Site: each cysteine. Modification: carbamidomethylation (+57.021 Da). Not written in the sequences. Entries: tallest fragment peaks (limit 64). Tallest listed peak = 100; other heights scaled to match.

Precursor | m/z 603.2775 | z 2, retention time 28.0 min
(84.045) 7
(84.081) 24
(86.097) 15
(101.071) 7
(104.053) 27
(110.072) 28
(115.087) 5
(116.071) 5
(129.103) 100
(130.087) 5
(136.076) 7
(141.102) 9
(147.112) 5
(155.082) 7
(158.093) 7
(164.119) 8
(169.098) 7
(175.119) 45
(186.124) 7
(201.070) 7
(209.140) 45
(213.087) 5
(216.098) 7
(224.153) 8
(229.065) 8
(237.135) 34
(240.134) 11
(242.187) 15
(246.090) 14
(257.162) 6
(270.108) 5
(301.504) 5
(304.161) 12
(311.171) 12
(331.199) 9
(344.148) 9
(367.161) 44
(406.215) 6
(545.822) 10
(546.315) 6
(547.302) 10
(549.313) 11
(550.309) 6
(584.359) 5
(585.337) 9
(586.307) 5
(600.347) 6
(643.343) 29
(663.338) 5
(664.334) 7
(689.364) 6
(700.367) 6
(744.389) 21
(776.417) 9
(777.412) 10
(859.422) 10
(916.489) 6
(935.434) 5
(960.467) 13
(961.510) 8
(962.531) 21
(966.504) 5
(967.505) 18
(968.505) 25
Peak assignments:
175.119: y1 +R
304.161: y2 +E
643.343: y5 +PLE
744.389: y6 +T
859.422: y7 +D
960.467: y8 +T
246.090: b2 +MN
158.093: y1-NH3
229.065: b2-NH3
84.045: imm(E-H2O)
86.097: imm(L/I)
104.053: imm(M)
Peptide: MNTDTPLEER
Conf.: confident, 99%
Could also be: -
PTMs: none
Calculated mass: 1204.5394 Da
Mass error: +0.9 ppm
Intensity explained: 24%
Cleavages seen: 6 of 9
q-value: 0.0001
Residues the ladder does not order: M1-N2, P6-E8

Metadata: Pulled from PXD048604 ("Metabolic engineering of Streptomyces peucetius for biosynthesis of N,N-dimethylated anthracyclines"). Species sampled: Streptomyces peucetius subsp. caesius. Proteolysis was carried out with trypsin. Data were collected with HCD fragmentation on Q Exactive HF.